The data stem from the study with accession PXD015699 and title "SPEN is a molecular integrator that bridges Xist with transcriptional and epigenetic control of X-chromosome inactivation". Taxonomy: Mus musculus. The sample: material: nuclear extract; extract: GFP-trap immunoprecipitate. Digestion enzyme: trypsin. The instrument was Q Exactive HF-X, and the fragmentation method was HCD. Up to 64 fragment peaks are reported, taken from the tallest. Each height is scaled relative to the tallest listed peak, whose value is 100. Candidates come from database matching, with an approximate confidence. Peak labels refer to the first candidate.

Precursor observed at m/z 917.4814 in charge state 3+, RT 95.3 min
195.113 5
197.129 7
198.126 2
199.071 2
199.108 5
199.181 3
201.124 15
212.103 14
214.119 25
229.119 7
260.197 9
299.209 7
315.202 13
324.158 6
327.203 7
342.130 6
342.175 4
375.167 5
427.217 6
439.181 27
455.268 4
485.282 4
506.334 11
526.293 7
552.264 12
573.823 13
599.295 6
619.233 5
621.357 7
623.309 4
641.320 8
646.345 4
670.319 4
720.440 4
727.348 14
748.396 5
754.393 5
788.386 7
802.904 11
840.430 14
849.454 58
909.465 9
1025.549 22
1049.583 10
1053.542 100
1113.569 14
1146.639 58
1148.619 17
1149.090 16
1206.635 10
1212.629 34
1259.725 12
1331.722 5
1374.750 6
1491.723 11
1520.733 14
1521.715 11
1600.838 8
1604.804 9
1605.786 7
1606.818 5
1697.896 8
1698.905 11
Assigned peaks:
260.20: y2 +LK
506.33: y4 +FV
621.36: y5 +D
1049.58: y9
1146.64: y10 +P
573.82: y10^2
1259.73: y11 +L
1374.75: y12 +D
1600.84: y14 +PE
1697.90: y15 +P
849.45: y15^2
1212.63: y23^2
214.12: b3 +GGV
327.20: b4 +L
526.29: b7 +GAA
1053.54: b12
1491.72: b16
1604.80: b17 +L
802.90: b17^2
299.21: a4
1025.55: a12
195.11: internal PP
201.12: internal DL-CO
229.12: internal DL
324.16: internal PPE
342.13: internal PED
427.22: internal LPSE
439.18: internal PPED
552.26: internal PPEDL
1698.91: y15+i
ID: GGVLGAAGDRAQPPEDLPSEIVDFVLK
Assignment confidence: 99%
Mods: none
Formula: C122H196N32O40
Theoretical neutral mass: 2749.4287 Da
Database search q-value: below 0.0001